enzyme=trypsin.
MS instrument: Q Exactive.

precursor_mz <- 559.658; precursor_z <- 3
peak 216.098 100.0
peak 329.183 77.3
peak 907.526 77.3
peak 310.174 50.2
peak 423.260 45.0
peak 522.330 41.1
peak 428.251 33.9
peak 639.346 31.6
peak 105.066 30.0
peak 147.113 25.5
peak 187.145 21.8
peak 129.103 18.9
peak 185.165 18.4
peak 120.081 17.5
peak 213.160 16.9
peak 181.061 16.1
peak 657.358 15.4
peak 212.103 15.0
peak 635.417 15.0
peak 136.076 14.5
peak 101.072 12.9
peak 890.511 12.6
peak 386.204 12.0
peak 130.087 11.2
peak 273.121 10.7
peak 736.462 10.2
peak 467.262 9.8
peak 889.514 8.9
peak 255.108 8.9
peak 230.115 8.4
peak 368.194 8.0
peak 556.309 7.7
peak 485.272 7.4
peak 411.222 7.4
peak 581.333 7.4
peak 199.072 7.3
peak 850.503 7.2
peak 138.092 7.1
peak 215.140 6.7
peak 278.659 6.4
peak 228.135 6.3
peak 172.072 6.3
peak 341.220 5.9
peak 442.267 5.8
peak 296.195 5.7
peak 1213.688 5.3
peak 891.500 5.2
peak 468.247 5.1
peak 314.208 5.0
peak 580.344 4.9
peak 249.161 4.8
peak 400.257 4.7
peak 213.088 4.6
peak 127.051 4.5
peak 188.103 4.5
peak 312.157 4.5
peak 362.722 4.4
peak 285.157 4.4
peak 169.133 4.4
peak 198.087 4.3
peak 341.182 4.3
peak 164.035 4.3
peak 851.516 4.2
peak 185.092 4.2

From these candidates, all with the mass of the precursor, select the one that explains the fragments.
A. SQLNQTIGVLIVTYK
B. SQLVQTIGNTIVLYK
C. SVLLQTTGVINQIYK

The answer is B.

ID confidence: 99%
Fragment annotation: 101.072 = immonium Q | 129.103 = y1-H2O | 130.087 = y1-NH3 | 136.076 = immonium Y | 147.113 = y1 | 172.072 = internal-GN | 185.165 = internal-LV-CO | 187.145 = internal-TI-CO | 188.103 = a2 | 198.087 = b2-H2O | 199.072 = b2-NH3 | 212.103 = internal-QT-H2O | 213.160 = internal-LV | 215.140 = internal-TI | 216.098 = b2 | 228.135 = internal-VQ | 230.115 = internal-QT | 255.108 = internal-GNT-H2O | 273.121 = internal-GNT | 285.157 = internal-IGN | 296.195 = internal-TIV-H2O | 310.174 = y2 | 312.157 = b3-NH3 | 314.208 = internal-TIV | 329.183 = b3 | 341.220 = internal-QLV | 386.204 = internal-TIGN | 400.257 = a4 | 411.222 = b4-NH3 | 423.260 = y3 | 428.251 = b4 | 442.267 = internal-LVQT | 522.330 = y4 | 556.309 = b5 | 635.417 = y5 | 639.346 = b6-H2O | 657.358 = b6 | 736.462 = y6 | 850.503 = y7 | 889.514 = y8-H2O | 907.526 = y8